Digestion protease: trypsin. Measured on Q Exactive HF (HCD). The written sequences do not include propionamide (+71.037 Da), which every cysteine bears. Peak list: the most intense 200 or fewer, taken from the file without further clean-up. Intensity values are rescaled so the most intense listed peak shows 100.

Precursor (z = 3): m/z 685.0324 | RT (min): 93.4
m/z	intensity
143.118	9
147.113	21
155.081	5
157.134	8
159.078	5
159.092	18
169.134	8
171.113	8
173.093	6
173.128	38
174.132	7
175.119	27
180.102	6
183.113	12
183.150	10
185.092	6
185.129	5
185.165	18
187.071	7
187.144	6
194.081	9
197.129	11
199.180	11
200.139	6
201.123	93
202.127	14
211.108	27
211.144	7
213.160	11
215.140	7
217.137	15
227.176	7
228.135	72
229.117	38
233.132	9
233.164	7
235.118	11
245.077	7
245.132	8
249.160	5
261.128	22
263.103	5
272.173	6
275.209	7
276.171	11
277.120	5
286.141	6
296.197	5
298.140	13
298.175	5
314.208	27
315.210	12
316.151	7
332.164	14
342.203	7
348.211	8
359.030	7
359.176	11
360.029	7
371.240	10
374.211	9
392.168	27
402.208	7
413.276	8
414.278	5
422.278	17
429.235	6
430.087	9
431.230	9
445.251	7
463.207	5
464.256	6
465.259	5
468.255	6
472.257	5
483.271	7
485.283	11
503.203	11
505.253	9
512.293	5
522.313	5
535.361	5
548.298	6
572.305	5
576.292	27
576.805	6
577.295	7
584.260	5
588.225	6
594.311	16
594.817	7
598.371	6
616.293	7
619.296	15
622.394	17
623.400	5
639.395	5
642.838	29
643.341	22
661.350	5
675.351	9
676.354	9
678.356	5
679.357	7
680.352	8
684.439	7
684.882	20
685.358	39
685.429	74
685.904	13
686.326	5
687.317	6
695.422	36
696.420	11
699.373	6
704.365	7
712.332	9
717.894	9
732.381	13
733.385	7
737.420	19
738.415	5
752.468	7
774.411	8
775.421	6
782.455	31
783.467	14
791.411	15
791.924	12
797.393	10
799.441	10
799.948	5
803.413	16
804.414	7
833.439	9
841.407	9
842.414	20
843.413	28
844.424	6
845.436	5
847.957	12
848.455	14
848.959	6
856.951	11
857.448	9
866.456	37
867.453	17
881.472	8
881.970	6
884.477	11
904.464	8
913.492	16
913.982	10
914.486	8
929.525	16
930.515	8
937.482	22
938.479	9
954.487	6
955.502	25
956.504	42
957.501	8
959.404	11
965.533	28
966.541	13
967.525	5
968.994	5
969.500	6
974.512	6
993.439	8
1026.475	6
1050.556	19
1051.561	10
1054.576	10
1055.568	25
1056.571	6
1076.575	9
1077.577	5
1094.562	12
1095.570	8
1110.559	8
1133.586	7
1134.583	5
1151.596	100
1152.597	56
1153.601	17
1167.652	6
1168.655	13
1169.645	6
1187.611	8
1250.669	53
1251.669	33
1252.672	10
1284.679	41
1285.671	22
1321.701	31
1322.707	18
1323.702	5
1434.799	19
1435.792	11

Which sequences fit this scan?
{"VQMIM(+15.99)LAVGEVEDSIFKK": 0.99}

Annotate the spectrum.
y(10)	1151.596
b(2)	228.135
y(10) isotope	1152.597
y(11)	1250.669
y(7)	866.456
y(11) isotope	1251.669
y(12)	1321.701
y(8)	965.533
MIM(+15.99) internal	392.168
b(2)-17	211.108
y(1)	147.113
y(6)	737.420
y(13)	1434.799
y(12) isotope	1322.707
y(3)	422.278
y(5)	622.394
y(10) 2nd isotope	1153.601
y(7) isotope	867.453
b(7)	803.413
y(14)^2	791.411
b(5)	619.296
M(+15.99)LA internal	332.164
y(15)^2 isotope	848.455
b(6)	732.381
y(8) isotope	966.541
DSI-18 internal	298.140
y(15)^2	847.957
y(9)	1094.562
b(8)-18	884.477
y(13) isotope	1435.792
b(3)	359.176
y(11) 2nd isotope	1252.672
M(+15.99)LAV internal	431.230
MIM(+15.99)L internal	505.253
y(9)-18	1076.575
IM(+15.99)L internal	374.211
y(13)^2	717.894
y(9) isotope	1095.570
b(11)	1187.611
y(16)-18^2	904.464
y(8)^2	483.271
y(2)	275.209
b(6) isotope	733.385
IM(+15.99)LA internal	445.251
precursor-17^3	679.357
b(7) isotope	804.414
y(10)-18	1133.586
DSI internal	316.151
VGE internal	286.141
a(2)	200.139
y(17)-17^2 isotope	969.500
a(7)	775.421
y(15)^2 2nd isotope	848.959
y(12) 2nd isotope	1323.702
y(10)-18 isotope	1134.583
y(17)-17^2	968.994
b(4)	472.257
y(9)-18 isotope	1077.577
y(12)^2	661.350
y(4)	535.361
y(5) isotope	623.400

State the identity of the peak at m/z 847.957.
The signal at m/z 847.957 corresponds to y(15)^2, namely the last 15 residues (IMLAVGEVEDSIFKK), charge 2+.